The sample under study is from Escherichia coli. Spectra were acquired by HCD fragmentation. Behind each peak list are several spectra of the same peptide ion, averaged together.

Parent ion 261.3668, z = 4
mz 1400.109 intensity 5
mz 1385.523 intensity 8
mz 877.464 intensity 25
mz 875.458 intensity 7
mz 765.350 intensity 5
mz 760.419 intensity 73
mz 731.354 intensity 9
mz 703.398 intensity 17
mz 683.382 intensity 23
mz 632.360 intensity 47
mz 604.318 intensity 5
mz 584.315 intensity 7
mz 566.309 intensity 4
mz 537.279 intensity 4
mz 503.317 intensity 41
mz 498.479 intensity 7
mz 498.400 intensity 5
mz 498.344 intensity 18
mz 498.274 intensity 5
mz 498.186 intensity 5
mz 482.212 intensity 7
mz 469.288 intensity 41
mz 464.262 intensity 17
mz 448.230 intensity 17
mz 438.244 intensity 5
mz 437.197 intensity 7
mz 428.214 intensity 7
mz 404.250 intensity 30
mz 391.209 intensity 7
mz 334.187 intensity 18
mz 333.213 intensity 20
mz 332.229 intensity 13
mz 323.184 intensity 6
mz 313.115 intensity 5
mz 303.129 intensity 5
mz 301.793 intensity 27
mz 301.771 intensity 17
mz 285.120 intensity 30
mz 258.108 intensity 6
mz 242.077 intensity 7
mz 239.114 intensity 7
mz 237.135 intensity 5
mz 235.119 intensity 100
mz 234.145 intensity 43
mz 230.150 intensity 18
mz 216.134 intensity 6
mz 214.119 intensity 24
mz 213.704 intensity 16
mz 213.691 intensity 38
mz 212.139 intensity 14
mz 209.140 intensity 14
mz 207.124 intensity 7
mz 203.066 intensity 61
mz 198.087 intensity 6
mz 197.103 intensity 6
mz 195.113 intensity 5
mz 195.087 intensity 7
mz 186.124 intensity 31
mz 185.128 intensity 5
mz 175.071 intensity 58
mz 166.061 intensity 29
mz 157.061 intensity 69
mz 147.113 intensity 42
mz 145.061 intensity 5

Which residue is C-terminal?
Residue: lysine (K).

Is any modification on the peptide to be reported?
Yes, this peptide carries phosphorylation on S1.

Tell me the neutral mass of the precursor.
The value is 1041.438 Da, the product of (m/z − 1.00728) and 4.

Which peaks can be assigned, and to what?
147.11 is y1, 216.13 is y2-H2O, 234.15 is y2, 242.08 is b3-H3PO4, 258.11 is internal GAE, 313.12 is b4-H3PO4, 333.21 is y3, 404.25 is y4, 503.32 is y5, 632.36 is y6, 703.40 is y7, 760.42 is y8

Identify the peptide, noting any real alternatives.
S[+79.9663]DGAEVAVSK
ID confidence: secure

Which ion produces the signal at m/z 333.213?
m/z 333.213 is due to y3, that is, the last 3 residues (VSK), charge 1+.

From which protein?
Metalloprotease PmbA (pmbA, P0AFK0), residues 33 to 42.